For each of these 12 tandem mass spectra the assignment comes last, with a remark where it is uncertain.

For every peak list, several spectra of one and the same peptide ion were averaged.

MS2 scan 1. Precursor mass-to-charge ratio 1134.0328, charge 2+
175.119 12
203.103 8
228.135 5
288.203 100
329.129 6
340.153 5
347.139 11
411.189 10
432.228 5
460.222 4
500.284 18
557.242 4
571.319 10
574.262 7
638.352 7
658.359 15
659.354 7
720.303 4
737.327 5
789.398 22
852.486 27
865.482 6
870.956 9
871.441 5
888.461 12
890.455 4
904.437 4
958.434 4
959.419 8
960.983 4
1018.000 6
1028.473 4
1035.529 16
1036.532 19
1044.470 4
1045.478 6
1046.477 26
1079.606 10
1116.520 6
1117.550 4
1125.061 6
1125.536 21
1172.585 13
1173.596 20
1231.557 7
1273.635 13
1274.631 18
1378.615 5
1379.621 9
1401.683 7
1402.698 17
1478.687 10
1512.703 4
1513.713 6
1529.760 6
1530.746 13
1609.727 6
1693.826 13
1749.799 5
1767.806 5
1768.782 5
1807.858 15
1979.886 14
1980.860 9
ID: MTNLNYQQ[Deamidated]THFVMSAPDIR
Confidence in the match: more likely than not, 75%
Alternative assignments: MTNLNYQ[Deamidated]QTHFVMSAPDIR - less likely, 20%
Too few site-determining ions to place the modification firmly.
Organism: Escherichia coli
Peak labels (top candidate):
- 175.12: y1
- 288.20: y2
- 500.28: y4
- 571.32: y5
- 658.36: y6
- 789.40: y7
- 888.46: y8
- 1035.53: y9
- 1172.59: y10
- 1273.64: y11
- 1402.70: y12
- 1530.75: y13
- 1693.83: y14
- 1807.86: y15
- 904.44: y15²⁺
- 960.98: y16²⁺
- 1018.00: y17²⁺
- 347.14: b3
- 460.22: b4
- 574.26: b5
- 737.33: b6
- 1379.62: b11
- 1478.69: b12
- 1609.73: b13
- 1767.81: b15
- 1979.89: b17
- 871.44: y8-NH3
- 1512.70: y13-H2O
- 1513.71: y13-NH3
- 329.13: b3-H2O
- 557.24: b5-NH3
- 720.30: b6-NH3
- 1749.80: b15-H2O
- 432.23: a4
- 1125.06: precursor-H2O²⁺
- 1125.54: precursor-NH3²⁺
- 228.14: NL internal
- 659.35: y6 iso1
- 1036.53: y9 iso1
- 1274.63: y11 iso1
- 1768.78: b15 iso1
- 1980.86: b17 iso1

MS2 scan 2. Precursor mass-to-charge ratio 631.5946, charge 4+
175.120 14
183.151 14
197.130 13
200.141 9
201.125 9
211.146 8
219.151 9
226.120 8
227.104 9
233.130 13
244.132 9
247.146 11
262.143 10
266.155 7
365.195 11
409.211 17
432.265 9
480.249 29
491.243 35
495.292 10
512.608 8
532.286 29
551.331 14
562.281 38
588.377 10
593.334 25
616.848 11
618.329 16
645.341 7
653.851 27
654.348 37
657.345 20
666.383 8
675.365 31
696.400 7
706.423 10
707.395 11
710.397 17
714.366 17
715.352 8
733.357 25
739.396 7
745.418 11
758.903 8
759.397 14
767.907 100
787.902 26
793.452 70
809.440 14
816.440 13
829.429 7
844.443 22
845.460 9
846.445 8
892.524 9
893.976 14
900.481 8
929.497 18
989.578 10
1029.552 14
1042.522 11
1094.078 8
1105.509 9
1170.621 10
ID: NLHKVDVRDATGIDPVSLIAFDK
Confidence in the match: almost certain, 99%
Modified residues: none | Elemental formula: C112H183N31O35 | Matched intensity: 47% | Organism: Escherichia coli
Peak labels:
- 262.14: y2
- 409.21: y3
- 480.25: y4
- 593.33: y5
- 706.42: y6
- 793.45: y7
- 892.52: y8
- 989.58: y9
- 495.29: y9²⁺
- 365.20: b3
- 247.15: b4²⁺
- 707.40: b6
- 653.85: b12²⁺
- 710.40: b13²⁺
- 767.91: b14²⁺
- 816.44: b15²⁺
- 244.13: y2-H2O
- 645.34: b12-NH3²⁺
- 758.90: b14-H2O²⁺
- 759.40: b14-NH3²⁺
- 900.48: b17-H2O²⁺
- 200.14: a2
- 197.13: PV internal
- 201.13: SL internal
- 654.35: b12²⁺ iso1

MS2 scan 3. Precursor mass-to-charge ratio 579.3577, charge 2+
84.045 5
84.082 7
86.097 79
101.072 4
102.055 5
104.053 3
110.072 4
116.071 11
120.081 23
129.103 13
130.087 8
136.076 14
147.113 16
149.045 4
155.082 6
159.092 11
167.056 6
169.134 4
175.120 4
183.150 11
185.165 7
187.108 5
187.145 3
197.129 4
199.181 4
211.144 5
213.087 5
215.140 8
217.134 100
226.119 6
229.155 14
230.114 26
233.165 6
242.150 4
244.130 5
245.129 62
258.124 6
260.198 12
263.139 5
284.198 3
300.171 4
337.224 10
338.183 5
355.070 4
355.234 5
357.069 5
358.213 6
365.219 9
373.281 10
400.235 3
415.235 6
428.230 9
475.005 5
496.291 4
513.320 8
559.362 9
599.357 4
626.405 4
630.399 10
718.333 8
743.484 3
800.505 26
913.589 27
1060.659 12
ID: PFLGIAWLLK
Confidence in the match: almost certain, 99%
Modified residues: none | Elemental formula: C60H92N12O11 | Matched intensity: 65% | Organism: Escherichia coli
Peak labels:
- 147.11: y1
- 260.20: y2
- 373.28: y3
- 559.36: y4
- 630.40: y5
- 743.48: y6
- 800.51: y7
- 913.59: y8
- 1060.66: y9
- 245.13: b2
- 358.21: b3
- 415.24: b4
- 599.36: b6
- 129.10: y1-H2O
- 130.09: y1-NH3
- 217.13: a2
- 242.15: GIA internal
- 258.12: AW internal
- 284.20: LGI internal
- 300.17: WL internal
- 355.23: LGIA internal
- 428.23: GIAW internal
- 84.08: immonium K-NH3
- 86.10: immonium L/I
- 120.08: immonium F
- 159.09: immonium W

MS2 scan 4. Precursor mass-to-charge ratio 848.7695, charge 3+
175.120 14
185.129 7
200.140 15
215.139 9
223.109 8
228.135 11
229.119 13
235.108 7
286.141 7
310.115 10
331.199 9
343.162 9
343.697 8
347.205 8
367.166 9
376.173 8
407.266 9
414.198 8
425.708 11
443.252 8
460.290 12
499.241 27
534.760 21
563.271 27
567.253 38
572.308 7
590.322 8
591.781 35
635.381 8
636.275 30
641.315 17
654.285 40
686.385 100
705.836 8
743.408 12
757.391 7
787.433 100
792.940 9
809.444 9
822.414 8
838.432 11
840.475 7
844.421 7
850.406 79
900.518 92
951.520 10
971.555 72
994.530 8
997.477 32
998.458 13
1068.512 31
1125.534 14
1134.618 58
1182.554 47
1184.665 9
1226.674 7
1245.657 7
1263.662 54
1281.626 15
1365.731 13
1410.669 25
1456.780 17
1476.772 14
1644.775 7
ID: N[Deamidated]IVNDPSVVFDDIVTNEQIQKR
Confidence in the match: about even, 45%
Alternative assignments: NIVN[Deamidated]DPSVVFDDIVTNEQIQKR - less likely, 15%
Too few site-determining ions to place the modification firmly.
Peak labels (top candidate):
- 175.12: y1
- 994.53: y17²⁺
- 229.12: b2
- 654.29: b6
- 844.42: y14-NH3²⁺
- 636.28: b6-H2O
- 822.41: b8-H2O
- 1068.51: b10-H2O

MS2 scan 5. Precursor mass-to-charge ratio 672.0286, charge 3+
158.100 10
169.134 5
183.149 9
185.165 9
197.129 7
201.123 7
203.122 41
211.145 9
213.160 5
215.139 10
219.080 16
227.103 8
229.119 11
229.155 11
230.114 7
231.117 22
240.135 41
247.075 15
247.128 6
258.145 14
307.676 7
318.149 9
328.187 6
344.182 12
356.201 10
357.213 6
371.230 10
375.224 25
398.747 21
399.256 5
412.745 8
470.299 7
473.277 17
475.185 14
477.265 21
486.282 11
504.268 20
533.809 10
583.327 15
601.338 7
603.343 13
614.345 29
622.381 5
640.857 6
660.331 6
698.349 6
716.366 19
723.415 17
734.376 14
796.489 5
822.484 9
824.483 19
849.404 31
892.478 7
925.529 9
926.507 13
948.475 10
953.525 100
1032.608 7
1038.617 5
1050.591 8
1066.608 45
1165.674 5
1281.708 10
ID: MVVRQPLELVDMVEKLD
Confidence in the match: almost certain, 99%
Modified residues: none | Elemental formula: C88H152N22O27S2 | Matched intensity: 74% | Organism: Escherichia coli
Peak labels:
- 247.13: y2
- 375.22: y3
- 504.27: y4
- 603.34: y5
- 734.38: y6
- 849.40: y7
- 948.48: y8
- 892.48: y15²⁺
- 231.12: b2
- 486.28: b4
- 614.35: b5
- 307.68: b5²⁺
- 356.20: b6²⁺
- 824.48: b7
- 412.75: b7²⁺
- 953.53: b8
- 477.27: b8²⁺
- 1066.61: b9
- 533.81: b9²⁺
- 1165.67: b10
- 640.86: b11²⁺
- 229.12: y2-H2O
- 357.21: y3-H2O
- 716.37: y6-H2O
- 203.12: a2
- 796.49: a7
- 925.53: a8
- 1038.62: a9
- 183.15: PL-CO internal
- 185.17: LV-CO internal
- 211.15: PL internal
- 213.16: LV internal
- 219.08: DM-CO internal
- 240.14: EK-H2O internal
- 247.08: DM internal
- 258.15: EK internal
- 328.19: LVD internal
- 371.23: EKL internal
- 470.30: VEKL internal
- 475.19: DMVE internal

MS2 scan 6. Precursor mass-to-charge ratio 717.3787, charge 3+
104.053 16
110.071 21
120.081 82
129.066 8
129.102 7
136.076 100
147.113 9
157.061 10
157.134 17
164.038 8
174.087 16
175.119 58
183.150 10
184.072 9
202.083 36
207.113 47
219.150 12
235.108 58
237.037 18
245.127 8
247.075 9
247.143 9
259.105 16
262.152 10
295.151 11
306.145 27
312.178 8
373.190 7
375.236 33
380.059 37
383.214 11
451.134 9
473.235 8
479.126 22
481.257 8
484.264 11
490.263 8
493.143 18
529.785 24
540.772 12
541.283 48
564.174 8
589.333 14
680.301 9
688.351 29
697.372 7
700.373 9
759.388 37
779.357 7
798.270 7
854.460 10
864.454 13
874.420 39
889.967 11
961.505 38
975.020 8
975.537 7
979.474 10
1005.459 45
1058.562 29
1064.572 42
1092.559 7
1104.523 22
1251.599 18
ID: NSGLASQVISLPPFQVDLSR and a sodium ion in place of a proton (+21.982 Da), position not fixed by the fragments
Confidence in the match: highly likely, 90%
Organism: Escherichia coli
Peak labels:
- 175.12: y1
- 262.15: y2
- 375.24: y3
- 540.77: y9²⁺
- 697.37: y12²⁺
- 854.46: y15²⁺
- 889.97: y16²⁺
- 975.02: y18²⁺
- 202.08: b2
- 259.11: b3
- 245.13: y2-NH3
- 184.07: b2-H2O
- 174.09: a2
- 373.19: PFQ internal
- 120.08: immonium F
- 975.54: y18²⁺ iso1

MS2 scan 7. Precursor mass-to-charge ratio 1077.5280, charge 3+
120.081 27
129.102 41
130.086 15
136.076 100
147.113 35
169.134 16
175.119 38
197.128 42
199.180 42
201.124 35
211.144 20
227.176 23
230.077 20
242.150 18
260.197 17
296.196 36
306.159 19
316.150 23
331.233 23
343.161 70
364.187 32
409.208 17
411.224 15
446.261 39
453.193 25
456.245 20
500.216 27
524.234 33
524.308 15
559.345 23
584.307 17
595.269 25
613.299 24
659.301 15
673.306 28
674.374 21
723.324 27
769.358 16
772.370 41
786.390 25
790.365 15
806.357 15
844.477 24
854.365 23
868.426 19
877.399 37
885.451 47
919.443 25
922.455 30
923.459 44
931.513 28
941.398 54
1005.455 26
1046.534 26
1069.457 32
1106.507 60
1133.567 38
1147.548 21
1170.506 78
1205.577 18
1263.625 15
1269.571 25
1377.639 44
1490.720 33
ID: NDILQ[Deamidated]MAVLEPELC[Carbamidomethyl]ILDESDSGLDIDALK
Confidence in the match: highly likely, 90%
Alternative assignments: N[Deamidated]DILQMAVLEPELC[Carbamidomethyl]ILDESDSGLDIDALK - less likely, 10%
Too few site-determining ions to place the modification firmly.
Modified residues: deamidation on Q5 and carbamidomethylation on C14 | Elemental formula: C138H228N32O52S2 | Matched intensity: 31% | Organism: Escherichia coli
Peak labels (top candidate):
- 147.11: y1
- 260.20: y2
- 331.23: y3
- 446.26: y4
- 559.35: y5
- 674.37: y6
- 844.48: y8
- 931.51: y9
- 1046.53: y10
- 1133.57: y11
- 1377.64: y13
- 1490.72: y14
- 230.08: b2
- 343.16: b3
- 456.25: b4
- 129.10: y1-H2O
- 130.09: y1-NH3
- 769.36: b7-H2O
- 868.43: b8-H2O
- 500.22: PELC[Carbamidomethyl] internal
- 613.30: PELC[Carbamidomethyl]I internal

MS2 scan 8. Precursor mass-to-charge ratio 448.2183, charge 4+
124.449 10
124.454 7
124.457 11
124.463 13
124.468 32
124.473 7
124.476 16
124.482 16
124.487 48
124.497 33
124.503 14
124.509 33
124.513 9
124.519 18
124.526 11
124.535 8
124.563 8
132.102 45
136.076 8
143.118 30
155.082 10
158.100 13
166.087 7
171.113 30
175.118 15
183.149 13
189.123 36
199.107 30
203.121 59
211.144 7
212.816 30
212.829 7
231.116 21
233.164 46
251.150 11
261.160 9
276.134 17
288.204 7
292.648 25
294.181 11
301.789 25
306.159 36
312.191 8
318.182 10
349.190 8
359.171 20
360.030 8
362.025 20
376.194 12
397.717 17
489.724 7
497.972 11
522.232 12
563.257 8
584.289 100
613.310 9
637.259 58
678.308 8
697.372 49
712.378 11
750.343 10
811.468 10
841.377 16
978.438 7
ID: MVMADRHHFFTEVGL
Confidence in the match: highly likely, 90%
Modified residues: none | Elemental formula: C80H120N22O21S2 | Matched intensity: 20%
Peak labels:
- 132.10: y1
- 189.12: y2
- 231.12: b2
- 841.38: b7
- 978.44: b8
- 489.72: b8²⁺
- 563.26: b9²⁺
- 171.11: y2-H2O
- 613.31: y10-NH3²⁺
- 678.31: b11-H2O²⁺
- 203.12: a2

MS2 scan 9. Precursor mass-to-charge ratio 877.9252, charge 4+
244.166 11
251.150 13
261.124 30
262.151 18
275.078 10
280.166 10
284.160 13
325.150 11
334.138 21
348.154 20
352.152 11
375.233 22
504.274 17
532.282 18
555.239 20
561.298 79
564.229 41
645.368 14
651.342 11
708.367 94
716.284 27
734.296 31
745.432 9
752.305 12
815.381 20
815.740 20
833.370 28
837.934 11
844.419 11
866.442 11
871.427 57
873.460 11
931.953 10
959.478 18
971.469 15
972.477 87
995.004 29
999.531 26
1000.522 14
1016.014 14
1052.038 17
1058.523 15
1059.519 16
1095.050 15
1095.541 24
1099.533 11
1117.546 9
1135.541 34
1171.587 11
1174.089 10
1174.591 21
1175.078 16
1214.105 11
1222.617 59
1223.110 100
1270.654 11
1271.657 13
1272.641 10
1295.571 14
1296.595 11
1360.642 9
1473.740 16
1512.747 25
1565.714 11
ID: N[Deamidated]VPYSTDSTVPSASASELIDHALQMNKFEVEK
Confidence in the match: more likely than not, 80%
Alternative assignments: NVPYSTDSTVPSASASELIDHALQMN[Deamidated]KFEVEK - less likely, 10%
Too few site-determining ions to place the modification firmly.
Organism: Escherichia coli
Peak labels (top candidate):
- 375.23: y3
- 504.27: y4
- 651.34: y5
- 1473.74: y12
- 972.48: y16²⁺
- 1016.01: y17²⁺
- 1095.05: y19²⁺
- 1174.09: y21²⁺
- 1222.62: y22²⁺
- 815.38: y22³⁺
- 1565.71: b16
- 1135.54: y9-NH3
- 1214.11: y22-NH3²⁺
- 284.16: a3
- 873.46: precursor-H2O⁴⁺
- 334.14: YST-H2O internal
- 348.15: PYS internal
- 352.15: YST internal
- 564.23: PYSTD internal
- 1095.54: y19²⁺ iso1
- 1174.59: y21²⁺ iso1
- 1175.08: y21²⁺ iso2
- 1223.11: y22²⁺ iso1

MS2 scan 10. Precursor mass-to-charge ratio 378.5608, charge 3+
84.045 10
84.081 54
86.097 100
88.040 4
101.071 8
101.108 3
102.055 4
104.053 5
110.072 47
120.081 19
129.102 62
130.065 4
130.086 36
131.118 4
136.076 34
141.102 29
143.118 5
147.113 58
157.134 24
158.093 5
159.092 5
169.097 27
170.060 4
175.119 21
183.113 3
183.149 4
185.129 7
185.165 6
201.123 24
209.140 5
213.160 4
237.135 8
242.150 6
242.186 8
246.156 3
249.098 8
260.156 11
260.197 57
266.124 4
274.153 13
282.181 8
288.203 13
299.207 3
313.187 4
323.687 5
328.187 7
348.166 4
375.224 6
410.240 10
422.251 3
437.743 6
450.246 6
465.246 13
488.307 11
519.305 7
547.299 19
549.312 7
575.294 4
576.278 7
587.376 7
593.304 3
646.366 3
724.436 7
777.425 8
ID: PAIQHVLDLK
Confidence in the match: almost certain, 99%
Modified residues: none | Elemental formula: C52H88N14O14 | Matched intensity: 76% | Organism: Escherichia coli
Peak labels:
- 147.11: y1
- 260.20: y2
- 375.22: y3
- 488.31: y4
- 587.38: y5
- 724.44: y6
- 169.10: b2
- 282.18: b3
- 410.24: b4
- 547.30: b5
- 274.15: b5²⁺
- 646.37: b6
- 323.69: b6²⁺
- 437.74: b8²⁺
- 129.10: y1-H2O
- 130.09: y1-NH3
- 242.19: y2-H2O
- 141.10: a2
- 519.31: a5
- 157.13: AI-CO internal
- 185.13: AI internal
- 185.17: VL-CO internal
- 209.14: HV-CO internal
- 213.16: VL internal
- 237.14: HV internal
- 242.15: IQ internal
- 266.12: QH internal
- 313.19: AIQ internal
- 328.19: VLD internal
- 450.25: AIQH internal
- 465.25: HVLD internal
- 84.05: immonium Q-NH3
- 84.08: immonium K-NH3
- 86.10: immonium L/I
- 88.04: immonium D
- 101.07: immonium Q
- 101.11: immonium K
- 110.07: immonium H

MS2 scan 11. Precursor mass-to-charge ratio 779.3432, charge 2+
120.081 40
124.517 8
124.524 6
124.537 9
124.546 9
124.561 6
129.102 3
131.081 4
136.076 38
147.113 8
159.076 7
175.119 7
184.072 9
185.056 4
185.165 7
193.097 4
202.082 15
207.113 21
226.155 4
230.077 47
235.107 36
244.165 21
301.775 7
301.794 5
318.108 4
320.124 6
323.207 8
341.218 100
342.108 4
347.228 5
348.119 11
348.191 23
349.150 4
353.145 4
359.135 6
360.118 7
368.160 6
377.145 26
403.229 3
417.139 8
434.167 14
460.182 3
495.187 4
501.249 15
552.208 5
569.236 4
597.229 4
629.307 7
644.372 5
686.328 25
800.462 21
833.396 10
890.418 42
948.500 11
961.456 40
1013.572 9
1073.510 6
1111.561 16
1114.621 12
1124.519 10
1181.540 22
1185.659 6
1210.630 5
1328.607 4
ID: NDFGYAGFGGAC[Carbamidomethyl]PPK
Confidence in the match: almost certain, 99%
Modified residues: carbamidomethylation on C12 | Elemental formula: C70H96N18O21S | Matched intensity: 71% | Organism: Escherichia coli
Peak labels:
- 147.11: y1
- 244.17: y2
- 341.22: y3
- 501.25: y4
- 629.31: y6
- 686.33: y7
- 833.40: y8
- 890.42: y9
- 961.46: y10
- 1124.52: y11
- 1181.54: y12
- 1328.61: y13
- 230.08: b2
- 377.15: b3
- 434.17: b4
- 597.23: b5
- 129.10: y1-H2O
- 226.16: y2-H2O
- 323.21: y3-H2O
- 359.14: b3-H2O
- 360.12: b3-NH3
- 417.14: b4-NH3
- 202.08: a2
- 349.15: a3
- 569.24: a5
- 207.11: YA-CO internal
- 235.11: YA internal
- 320.12: DFG internal
- 368.16: FGY internal
- 120.08: immonium F
- 136.08: immonium Y

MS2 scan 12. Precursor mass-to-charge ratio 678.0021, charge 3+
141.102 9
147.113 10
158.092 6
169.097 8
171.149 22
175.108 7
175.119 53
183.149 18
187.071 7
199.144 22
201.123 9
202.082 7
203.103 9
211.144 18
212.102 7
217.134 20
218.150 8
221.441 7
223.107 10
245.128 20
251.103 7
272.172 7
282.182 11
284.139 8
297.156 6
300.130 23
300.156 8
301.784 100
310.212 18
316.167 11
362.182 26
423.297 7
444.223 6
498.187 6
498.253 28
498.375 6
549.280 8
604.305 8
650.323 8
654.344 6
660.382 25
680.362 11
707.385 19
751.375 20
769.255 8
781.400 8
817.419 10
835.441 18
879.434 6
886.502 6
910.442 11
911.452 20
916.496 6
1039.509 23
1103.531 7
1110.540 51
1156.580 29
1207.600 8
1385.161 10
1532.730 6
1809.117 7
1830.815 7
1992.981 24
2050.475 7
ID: NGQPIVLMNDAQTTGGYPR
Confidence in the match: highly likely, 90%
Modified residues: none | Elemental formula: C86H138N26O29S | Matched intensity: 16% | Organism: Escherichia coli
Peak labels:
- 175.12: y1
- 272.17: y2
- 549.28: y5
- 650.32: y6
- 751.38: y7
- 879.43: y8
- 300.13: b3
- 158.09: y1-NH3
- 835.44: b8-H2O

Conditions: The biological material was derived from Escherichia coli. Which fragmentation method? HCD.